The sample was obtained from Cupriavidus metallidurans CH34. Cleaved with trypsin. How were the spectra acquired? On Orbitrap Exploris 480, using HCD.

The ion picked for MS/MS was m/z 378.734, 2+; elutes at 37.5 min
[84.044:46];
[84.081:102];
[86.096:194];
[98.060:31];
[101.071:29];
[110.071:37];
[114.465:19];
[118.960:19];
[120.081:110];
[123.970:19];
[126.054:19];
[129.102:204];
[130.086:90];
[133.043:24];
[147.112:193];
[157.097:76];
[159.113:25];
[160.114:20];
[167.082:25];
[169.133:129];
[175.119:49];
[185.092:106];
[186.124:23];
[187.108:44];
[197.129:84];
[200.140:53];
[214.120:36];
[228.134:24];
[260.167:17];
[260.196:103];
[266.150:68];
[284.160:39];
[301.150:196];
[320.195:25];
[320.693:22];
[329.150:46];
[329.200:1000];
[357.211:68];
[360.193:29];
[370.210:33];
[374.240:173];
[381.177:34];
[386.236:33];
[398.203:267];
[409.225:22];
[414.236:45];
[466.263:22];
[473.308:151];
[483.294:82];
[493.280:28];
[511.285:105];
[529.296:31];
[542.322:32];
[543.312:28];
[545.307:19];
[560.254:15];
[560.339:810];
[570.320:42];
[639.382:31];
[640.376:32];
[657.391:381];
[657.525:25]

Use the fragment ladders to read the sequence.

The 2+ precursor at m/z 378.734 corresponds to a neutral mass of 755.453 Da.

y series | from C-terminus | start H2O + H+ (19.018):
y1 147.112: +128.094 = K
y2 260.196: +113.084 = L/I
y3 374.240: +114.044 = N
y4 473.308: +99.068 = V
y5 560.339: +87.031 = S
y6 657.391: +97.052 = P
Remainder from the last y ion to MH+: 99.07 = V

Stepping through the b ions from the N-terminus, beginning from a proton (1.007):
b2 197.129: +196.122 = a gap that fits P + V (order open)
b3 284.160: +87.031 = S

We match the spectrum to VPSVNLK, calculated mass 755.454 Da. The steps do not tell L from I, so the letters chosen there are not shown by the ladders.

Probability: 0.99
Fragment assignments:
Imm-K-NH3: 84.081
Imm-L/I: 86.096
y_1-H2O: 129.102
y_1-NH3: 130.086
y_1: 147.112
int(PS-CO): 157.097
int(SV-CO): 159.113
int(PS-H2O): 167.082
a_2: 169.133
int(PS): 185.092
int(VN-CO): 186.124
int(SV): 187.108
b_2: 197.129
int(NL-CO): 200.140
int(VN): 214.120
int(NL): 228.134
y_2: 260.196
b_3-H2O: 266.150
b_3: 284.160
int(SVN): 301.150
y_6-H2O^2: 320.195
y_6^2: 329.200
y_3-NH3: 357.211
y_3: 374.240
int(PSVN): 398.203
int(SVNL): 414.236
y_4: 473.308
int(PSVNL): 511.285
y_5-NH3: 543.312
y_5: 560.339
y_6-H2O: 639.382
y_6: 657.391